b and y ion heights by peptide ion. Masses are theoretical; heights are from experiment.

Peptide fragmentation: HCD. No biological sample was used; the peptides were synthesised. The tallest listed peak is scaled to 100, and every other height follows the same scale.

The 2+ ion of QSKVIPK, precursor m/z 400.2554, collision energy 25
```
- (147.113, 38) y1
- (216.098, 2) b2
- (244.166, 100) y2
- (292.710, 3) y5 2+
- (327.203, 3) b6 2+
- (336.226, 2) y6 2+
- (344.193, 1) b3
- (357.250, 18) y3
- (443.261, 8) b4
- (456.318, 4) y4
- (556.345, 13) b5
- (584.413, 8) y5
- (653.398, 5) b6
- (671.445, 7) y6
```

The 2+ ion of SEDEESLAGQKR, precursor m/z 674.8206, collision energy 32
```
- (175.119, 25) y1
- (217.082, 48) b2
- (303.214, 10) y2
- (332.109, 42) b3
- (380.227, 7) y7 2+
- (431.272, 7) y3
- (444.749, 9) y8 2+
- (461.151, 23) b4
- (488.294, 60) y4
- (509.270, 17) y9 2+
- (559.331, 89) y5
- (566.783, 46) y10 2+
- (590.194, 7) b5
- (631.305, 10) y11 2+
- (672.415, 45) y6
- (677.226, 7) b6
- (759.447, 100) y7
- (790.310, 2) b7
- (888.490, 58) y8
- (1017.532, 24) y9
- (1132.559, 46) y10
```

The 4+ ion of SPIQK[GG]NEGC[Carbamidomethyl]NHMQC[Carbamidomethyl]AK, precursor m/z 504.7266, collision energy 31
```
- (147.113, 12) y1
- (185.092, 24) b2
- (218.150, 5) y2
- (298.176, 9) b3
- (334.690, 3) b5 2+
- (378.181, 8) y3
- (387.673, 8) y6 2+
- (426.235, 11) b4
- (444.694, 9) y7 2+
- (506.239, 12) y4
- (524.710, 13) y8 2+
- (530.891, 3) y12 3+
- (553.220, 100) y9 2+
- (573.577, 10) y13 3+
- (611.271, 12) y14 3+
- (617.742, 40) y10 2+
- (637.280, 19) y5
- (643.622, 15) y15 3+
- (668.373, 7) b5
- (674.763, 37) y11 2+
- (774.339, 6) y6
- (795.832, 13) y12 2+
- (859.861, 5) y13 2+
- (888.381, 6) y7
- (1105.434, 4) y9
```

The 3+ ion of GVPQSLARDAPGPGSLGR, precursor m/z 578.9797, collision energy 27
```
- (157.097, 11) b2
- (293.669, 11) y6 2+
- (370.706, 21) y8 2+
- (577.307, 16) y12 2+
- (586.331, 11) y6
- (633.849, 11) y13 2+
- (643.352, 11) y7
- (677.365, 90) y14 2+
- (740.405, 16) y8
- (741.395, 32) y15 2+
- (789.921, 100) y16 2+
- (839.455, 5) y17 2+
- (995.527, 5) b10
```

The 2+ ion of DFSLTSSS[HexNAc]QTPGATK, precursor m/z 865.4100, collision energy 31
```
- (147.113, 1) y1
- (248.160, 6) y2
- (263.103, 20) b2
- (319.198, 1) y3
- (350.135, 31) b3
- (376.219, 1) y4
- (463.219, 6) b4
- (473.272, 100) y5
- (564.266, 11) b5
- (574.320, 24) y6
- (651.298, 2) b6
- (992.490, 4) y8
- (1079.521, 5) y9
- (1166.554, 10) y10
- (1267.601, 7) y11
```

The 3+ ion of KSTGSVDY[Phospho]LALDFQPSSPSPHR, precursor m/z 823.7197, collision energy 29
```
- (175.119, 4) y1
- (297.161, 2) y5 2+
- (340.677, 2) y6 2+
- (409.231, 5) y3
- (432.720, 23) y8 2+
- (459.684, 5) b8 2+
- (516.226, 6) b9 2+
- (551.744, 10) b10 2+
- (560.304, 2) b6
- (570.283, 2) y10 2+
- (593.315, 13) y5
- (608.286, 3) b11 2+
- (627.797, 2) y11 2+
- (665.800, 9) b12 2+
- (675.331, 4) b7
- (680.347, 8) y6
- (767.379, 11) y7
- (803.363, 2) b14 2+
- (864.432, 100) y8
- (918.360, 13) b8
- (992.491, 10) y9
- (1031.444, 10) b9
- (1102.482, 21) b10
- (1139.559, 4) y10
- (1171.028, 2) y21 2+
- (1215.566, 7) b11
- (1254.586, 4) y11
- (1330.593, 14) b12
- (1477.661, 4) b13
- (1605.720, 3) b14
```

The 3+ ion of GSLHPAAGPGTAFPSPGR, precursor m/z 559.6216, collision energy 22
```
- (257.143, 27) y5 2+
- (329.193, 3) y3
- (330.677, 13) y6 2+
- (395.204, 2) b4
- (416.225, 4) y4
- (423.217, 2) b10 2+
- (473.741, 13) b11 2+
- (493.756, 1) y10 2+
- (509.259, 31) b12 2+
- (513.278, 100) y5
- (582.793, 20) b13 2+
- (634.331, 2) b7
- (660.346, 23) y6
- (691.352, 4) b8
- (731.383, 6) y7
- (845.426, 2) b10
- (946.474, 3) b11
- (1017.511, 19) b12
- (1164.580, 7) b13
```